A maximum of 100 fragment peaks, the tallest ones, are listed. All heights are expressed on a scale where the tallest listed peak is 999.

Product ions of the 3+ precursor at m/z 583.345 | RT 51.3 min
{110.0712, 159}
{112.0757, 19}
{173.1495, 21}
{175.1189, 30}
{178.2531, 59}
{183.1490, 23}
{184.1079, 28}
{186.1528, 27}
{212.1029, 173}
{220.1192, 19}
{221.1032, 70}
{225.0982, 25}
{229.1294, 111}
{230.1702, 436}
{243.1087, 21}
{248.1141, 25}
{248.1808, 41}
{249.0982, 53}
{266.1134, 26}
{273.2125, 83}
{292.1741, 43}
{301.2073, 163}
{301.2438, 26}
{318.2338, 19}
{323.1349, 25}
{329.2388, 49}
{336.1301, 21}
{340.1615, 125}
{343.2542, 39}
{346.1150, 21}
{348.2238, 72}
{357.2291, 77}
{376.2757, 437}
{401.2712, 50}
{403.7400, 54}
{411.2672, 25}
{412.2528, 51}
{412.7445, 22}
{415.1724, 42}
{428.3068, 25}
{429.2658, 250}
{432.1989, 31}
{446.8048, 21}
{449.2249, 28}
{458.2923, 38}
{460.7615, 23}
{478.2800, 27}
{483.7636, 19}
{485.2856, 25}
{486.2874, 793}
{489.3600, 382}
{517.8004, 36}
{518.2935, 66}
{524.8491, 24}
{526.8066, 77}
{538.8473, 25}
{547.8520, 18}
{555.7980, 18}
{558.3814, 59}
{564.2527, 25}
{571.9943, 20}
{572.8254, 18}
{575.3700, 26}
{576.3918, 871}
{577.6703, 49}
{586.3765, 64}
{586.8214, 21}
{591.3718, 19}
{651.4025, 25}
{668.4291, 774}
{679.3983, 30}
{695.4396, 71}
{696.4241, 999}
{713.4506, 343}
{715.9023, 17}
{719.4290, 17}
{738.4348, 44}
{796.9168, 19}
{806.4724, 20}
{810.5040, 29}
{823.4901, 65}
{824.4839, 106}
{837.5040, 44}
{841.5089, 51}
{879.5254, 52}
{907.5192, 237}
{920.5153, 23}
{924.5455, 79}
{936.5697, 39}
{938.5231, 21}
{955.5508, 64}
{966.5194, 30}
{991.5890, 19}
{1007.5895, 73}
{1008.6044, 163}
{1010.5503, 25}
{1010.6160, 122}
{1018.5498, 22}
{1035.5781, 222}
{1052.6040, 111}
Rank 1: [+229.1629]-AQGPLPNQHSLK[+229.1629]
Certainty: 0.99
Molecular formula: C72[13C]8H132N20[15N]2O21
Calculated mass: 1747.0146 Da
Intensity explained: 79%
Cleavages seen: 10 of 11
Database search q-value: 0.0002
Source protein: Angiomotin (AMOT, Q4VCS5)
Protein positions: 220-231
Neutral mass: 1747.013 Da
Peaks accounted for: 110.0712 = H immonium | 184.1079 = internal PN-CO | 212.1029 = internal PN | 225.0982 = internal HS | 230.1702 = tag ion | 243.1087 = internal NQ | 273.2125 = a1 | 301.2073 = b1 | 340.1615 = internal PNQ | 348.2238 = y4-H2O++ | 357.2291 = y4++ | 376.2757 = y1 | 401.2712 = a2 | 412.7445 = y5-NH3++ | 429.2658 = b2 | 458.2923 = a3 | 478.2800 = y6++ | 486.2874 = b3 | 489.3600 = y2 | 517.8004 = y7-H2O++ | 518.2935 = y7-NH3++ | 526.8066 = y7++ | 558.3814 = y3-H2O | 564.2527 = internal PNQHS | 576.3918 = y3 | 577.6703 = prec-NH3+++ | 586.8214 = b9++ | 668.4291 = a5 | 679.3983 = b5-NH3 | 695.4396 = y4-H2O | 696.4241 = b5 | 713.4506 = y4 | 715.9023 = y11-NH3++ | 824.4839 = y5-NH3 | 841.5089 = y5 | 879.5254 = a7 | 907.5192 = b7 | 938.5231 = y6-NH3 | 955.5508 = y6 | 1007.5895 = a8 | 1018.5498 = b8-NH3 | 1035.5781 = b8 | 1052.6040 = y7

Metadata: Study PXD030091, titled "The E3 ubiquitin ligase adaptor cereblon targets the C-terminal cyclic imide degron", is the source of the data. Organisms in this study: Homo sapiens and Bos taurus. Sample details: strain: HEK293T; material: cultured cells; extract: tryptic peptides, high-pH reversed-phase fraction; fraction: 14. Proteins were digested with trypsin. Recorded with HCD fragmentation (instrument: Orbitrap Fusion Lumos).